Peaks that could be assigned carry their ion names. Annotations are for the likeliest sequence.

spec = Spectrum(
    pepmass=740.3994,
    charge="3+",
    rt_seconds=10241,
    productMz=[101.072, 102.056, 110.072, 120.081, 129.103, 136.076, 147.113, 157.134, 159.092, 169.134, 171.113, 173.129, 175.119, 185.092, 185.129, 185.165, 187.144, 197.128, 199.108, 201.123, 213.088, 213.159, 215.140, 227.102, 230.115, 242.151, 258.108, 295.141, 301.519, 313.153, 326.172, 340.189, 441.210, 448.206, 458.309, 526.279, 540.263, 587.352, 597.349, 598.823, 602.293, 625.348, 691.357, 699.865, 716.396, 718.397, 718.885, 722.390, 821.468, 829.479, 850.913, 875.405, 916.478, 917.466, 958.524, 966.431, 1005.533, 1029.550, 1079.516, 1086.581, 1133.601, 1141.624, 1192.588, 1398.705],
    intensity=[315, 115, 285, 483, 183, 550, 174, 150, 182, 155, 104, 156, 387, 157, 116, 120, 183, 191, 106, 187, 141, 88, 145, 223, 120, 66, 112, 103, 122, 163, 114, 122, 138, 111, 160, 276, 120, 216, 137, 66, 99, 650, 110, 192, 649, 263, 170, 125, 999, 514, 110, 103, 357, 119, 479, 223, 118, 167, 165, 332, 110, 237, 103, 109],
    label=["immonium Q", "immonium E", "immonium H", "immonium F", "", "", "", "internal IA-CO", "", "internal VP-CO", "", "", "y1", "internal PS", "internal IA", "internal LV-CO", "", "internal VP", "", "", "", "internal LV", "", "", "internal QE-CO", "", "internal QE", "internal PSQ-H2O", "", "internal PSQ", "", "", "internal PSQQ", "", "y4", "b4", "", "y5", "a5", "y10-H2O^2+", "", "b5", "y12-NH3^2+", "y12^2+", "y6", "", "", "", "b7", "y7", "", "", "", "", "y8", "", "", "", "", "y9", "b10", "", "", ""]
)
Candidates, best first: {"FIAH[+57.0215]VPVPSQQEIEEALVR": 0.65, "[+57.0215]-FIAHVPVPSQQEIEEALVR": 0.05}
Too few site-determining ions to place the modification firmly.
Observed mass: 2218.176 Da

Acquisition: Recorded for this sample: organism: Gallus gallus; fraction: high-pH fraction 7. Proteolysis was carried out with trypsin. Spectra from Q Exactive, fragmentation method HCD.